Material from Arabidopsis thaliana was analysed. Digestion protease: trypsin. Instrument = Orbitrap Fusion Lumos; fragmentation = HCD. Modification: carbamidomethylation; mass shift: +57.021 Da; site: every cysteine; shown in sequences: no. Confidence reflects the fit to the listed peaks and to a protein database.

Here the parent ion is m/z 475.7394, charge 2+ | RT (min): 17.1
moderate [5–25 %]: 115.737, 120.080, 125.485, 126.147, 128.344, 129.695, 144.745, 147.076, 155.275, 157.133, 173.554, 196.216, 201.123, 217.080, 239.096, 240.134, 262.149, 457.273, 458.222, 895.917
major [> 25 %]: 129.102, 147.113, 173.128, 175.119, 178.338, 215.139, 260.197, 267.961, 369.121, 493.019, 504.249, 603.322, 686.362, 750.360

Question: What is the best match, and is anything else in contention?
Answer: SIM(ox)VQNSR - near certain, 99%

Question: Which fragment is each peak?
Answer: 173.128: a2; 686.362: y6-CH4SO; 175.119: y1; 750.360: y6; 603.322: y5; 504.249: y4; 201.123: b2; 262.149: y2